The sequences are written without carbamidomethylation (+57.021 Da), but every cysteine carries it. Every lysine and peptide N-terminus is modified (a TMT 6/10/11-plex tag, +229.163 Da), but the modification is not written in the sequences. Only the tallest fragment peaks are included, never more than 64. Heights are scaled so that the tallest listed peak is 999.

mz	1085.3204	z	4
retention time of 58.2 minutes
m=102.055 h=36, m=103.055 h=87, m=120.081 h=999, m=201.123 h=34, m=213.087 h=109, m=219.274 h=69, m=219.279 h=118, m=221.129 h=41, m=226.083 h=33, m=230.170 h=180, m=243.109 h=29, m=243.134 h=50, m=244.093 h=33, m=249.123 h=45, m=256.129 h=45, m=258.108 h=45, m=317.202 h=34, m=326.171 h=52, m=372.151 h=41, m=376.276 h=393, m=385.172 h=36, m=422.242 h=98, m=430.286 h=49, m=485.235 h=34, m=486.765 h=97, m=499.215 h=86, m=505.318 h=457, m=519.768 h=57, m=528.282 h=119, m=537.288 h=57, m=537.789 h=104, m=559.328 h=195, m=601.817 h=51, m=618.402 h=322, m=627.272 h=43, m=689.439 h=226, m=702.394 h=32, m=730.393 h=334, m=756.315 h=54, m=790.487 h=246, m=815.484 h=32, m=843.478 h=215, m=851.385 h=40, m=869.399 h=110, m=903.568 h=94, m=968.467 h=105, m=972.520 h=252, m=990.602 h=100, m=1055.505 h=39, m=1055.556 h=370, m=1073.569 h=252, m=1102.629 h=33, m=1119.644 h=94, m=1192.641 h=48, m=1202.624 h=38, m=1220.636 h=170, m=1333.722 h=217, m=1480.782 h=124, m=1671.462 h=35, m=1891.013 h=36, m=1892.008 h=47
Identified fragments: 102.055 immonium E, 120.081 immonium F, 201.123 internal SL, 221.129 internal TF-CO, 226.083 internal EN-H2O, 230.170 cleaved tag, 243.109 internal NQ, 243.134 internal LE, 244.093 internal EN, 249.123 internal TF, 256.129 internal PGT, 258.108 internal QE, 317.202 b1, 372.151 internal ENQ, 376.276 y1, 385.172 internal PGTE, 430.286 b2, 485.235 internal NQEL, 499.215 internal PGTEN, 505.318 y2, 559.328 b3, 618.402 y3, 627.272 internal PGTENQ, 689.439 y4, 702.394 a5, 730.393 b5, 790.487 y5, 815.484 a6, 843.478 b6, 903.568 y6, 972.520 b7, 990.602 y7, 1055.556 b8-H2O, 1073.569 b8, 1102.629 y8-NH3, 1119.644 y8, 1192.641 a9, 1202.624 b9-H2O, 1220.636 b9, 1333.722 b10, 1480.782 b11, 1891.013 y15, 1892.008 y15 M+1
Sequence: SLEGNLETFLFPGTENQELVSSLQENLESLTALEK [0.99]
Modified residues: only the fixed ones; Precursor error: -1.1 ppm; Residues the ladder does not order: G4-N5, P12-V20, S21-L27

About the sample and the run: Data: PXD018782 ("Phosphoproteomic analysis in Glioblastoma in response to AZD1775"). The sample analysed here came from Homo sapiens. The digest was prepared with trypsin. The fragmentation method was HCD.